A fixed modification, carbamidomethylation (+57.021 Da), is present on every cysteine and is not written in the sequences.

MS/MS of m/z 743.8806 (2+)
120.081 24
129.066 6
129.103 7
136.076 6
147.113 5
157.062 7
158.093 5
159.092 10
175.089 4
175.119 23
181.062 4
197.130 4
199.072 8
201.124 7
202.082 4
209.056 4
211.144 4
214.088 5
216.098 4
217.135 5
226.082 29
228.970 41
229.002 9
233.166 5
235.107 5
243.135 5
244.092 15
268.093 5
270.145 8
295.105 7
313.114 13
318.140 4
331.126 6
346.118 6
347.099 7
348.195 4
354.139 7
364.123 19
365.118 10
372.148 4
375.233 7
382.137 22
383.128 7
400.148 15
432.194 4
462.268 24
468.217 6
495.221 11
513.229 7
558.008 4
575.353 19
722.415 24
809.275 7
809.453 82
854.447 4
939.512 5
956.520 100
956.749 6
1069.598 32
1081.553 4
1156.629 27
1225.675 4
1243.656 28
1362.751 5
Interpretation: ENSSLFSFISSLR
Confidence in the match: 0.99
Calculated mass: 1485.7464 Da | Precursor mass error: +0.2 ppm | Bond coverage: 10 of 12 | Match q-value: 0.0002 | Observed mass: 1485.747 Da | Order not fixed by the main ion series: E1-N2, S11-L12
What each peak is: 175.119 y1 | 375.233 y3 | 462.268 y4 | 575.353 y5 | 722.415 y6 | 809.453 y7 | 956.520 y8 | 1069.598 y9 | 1156.629 y10 | 1243.656 y11 | 244.092 b2 | 331.126 b3 | 158.093 y1-17 | 939.512 y8-17 | 1225.675 y11-18 | 226.082 b2-18 | 313.114 b3-18 | 400.148 b4-18 | 513.229 b5-18 | 216.098 a2 | 201.124 internal-SL | 202.082 internal-NS | 235.107 internal-FS | 120.081 imm(F)

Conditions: Sample conditions: organism: Metallosphaera javensis; material: whole cells; treatment: none (host monoculture). Digestion enzyme: trypsin. Instrument and fragmentation method: Orbitrap Exploris 480, HCD.